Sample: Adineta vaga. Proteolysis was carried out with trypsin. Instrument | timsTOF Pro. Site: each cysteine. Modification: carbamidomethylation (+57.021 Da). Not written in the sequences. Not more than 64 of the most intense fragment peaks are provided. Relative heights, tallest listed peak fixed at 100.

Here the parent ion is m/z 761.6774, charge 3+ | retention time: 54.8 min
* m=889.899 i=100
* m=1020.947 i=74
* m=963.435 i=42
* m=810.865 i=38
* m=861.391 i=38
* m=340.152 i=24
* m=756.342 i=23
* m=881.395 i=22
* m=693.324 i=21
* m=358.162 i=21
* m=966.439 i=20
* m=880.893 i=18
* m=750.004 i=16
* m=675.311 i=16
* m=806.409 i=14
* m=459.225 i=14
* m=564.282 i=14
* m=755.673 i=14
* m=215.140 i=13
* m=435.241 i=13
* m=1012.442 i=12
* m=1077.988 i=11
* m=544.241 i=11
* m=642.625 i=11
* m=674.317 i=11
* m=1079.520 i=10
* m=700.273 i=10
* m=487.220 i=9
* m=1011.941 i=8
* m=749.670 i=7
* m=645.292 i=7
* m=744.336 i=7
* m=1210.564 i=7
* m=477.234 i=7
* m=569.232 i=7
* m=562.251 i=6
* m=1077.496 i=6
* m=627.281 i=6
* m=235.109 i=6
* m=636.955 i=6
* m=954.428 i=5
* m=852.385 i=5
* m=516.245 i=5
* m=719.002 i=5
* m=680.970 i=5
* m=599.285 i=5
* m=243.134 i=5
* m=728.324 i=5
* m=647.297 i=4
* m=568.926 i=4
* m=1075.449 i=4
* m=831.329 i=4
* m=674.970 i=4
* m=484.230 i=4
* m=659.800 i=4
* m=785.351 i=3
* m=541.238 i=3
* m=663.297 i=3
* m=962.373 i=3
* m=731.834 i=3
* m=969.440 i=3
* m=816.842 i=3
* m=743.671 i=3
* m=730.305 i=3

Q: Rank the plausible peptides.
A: ELDFGTTGDHMLCIEECKK
Assignment confidence: very high
Alternatives: none in contention

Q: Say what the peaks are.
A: a2 (215.140), b2 (243.134), b3-H2O (340.152), b3 (358.162), y3 (435.241), b4-H2O (487.220), b5-H2O (544.241), b5 (562.251), y4 (564.282), y16³⁺ (642.625), b6-H2O (645.292), b6 (663.297), y10²⁺ (674.317), y5-H2O (675.311), y17³⁺ (680.970), y5 (693.324), b13-H2O²⁺ (730.305), y11²⁺ (731.834), parent-H2O³⁺ (755.673), y6 (806.409), y13²⁺ (810.865), y14-H2O²⁺ (852.385), y14²⁺ (861.391), y15-H2O²⁺ (880.893), y15-H2O²⁺ iso1 (881.395), y15²⁺ (889.899), y16-H2O²⁺ (954.428), y16²⁺ (963.435), y7 (966.439), y17-H2O²⁺ (1011.941), y17-NH3²⁺ (1012.442), y17²⁺ (1020.947), y18²⁺ (1077.496), y8 (1079.520), y9 (1210.564)